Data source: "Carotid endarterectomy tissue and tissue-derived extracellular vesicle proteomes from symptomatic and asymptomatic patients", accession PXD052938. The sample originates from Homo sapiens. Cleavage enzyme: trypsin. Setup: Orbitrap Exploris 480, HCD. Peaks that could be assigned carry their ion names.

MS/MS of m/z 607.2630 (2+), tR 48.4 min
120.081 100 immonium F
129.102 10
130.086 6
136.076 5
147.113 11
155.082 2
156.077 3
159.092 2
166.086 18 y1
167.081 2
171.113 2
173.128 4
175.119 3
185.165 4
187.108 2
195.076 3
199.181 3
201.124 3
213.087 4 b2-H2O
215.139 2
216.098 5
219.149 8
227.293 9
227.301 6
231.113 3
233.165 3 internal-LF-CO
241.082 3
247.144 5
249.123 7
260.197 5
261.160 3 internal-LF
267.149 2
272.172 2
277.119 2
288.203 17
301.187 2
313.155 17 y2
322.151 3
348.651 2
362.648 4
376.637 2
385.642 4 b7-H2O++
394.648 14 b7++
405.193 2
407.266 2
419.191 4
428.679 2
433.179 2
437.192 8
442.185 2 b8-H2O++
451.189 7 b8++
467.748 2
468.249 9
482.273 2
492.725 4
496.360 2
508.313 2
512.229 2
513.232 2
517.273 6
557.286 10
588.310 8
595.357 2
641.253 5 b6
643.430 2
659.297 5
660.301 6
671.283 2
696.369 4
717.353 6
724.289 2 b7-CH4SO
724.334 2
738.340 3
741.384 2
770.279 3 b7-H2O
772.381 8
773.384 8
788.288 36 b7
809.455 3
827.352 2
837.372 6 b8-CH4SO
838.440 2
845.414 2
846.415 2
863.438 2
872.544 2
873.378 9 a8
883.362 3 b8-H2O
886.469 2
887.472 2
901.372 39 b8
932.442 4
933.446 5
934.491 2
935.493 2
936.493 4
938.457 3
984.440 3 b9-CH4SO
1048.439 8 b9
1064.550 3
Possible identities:
  TEHGSEM(ox)LFF (prob. 0.35)
  something unlisted (prob. 0.65)
Neutral mass: 1212.511 Da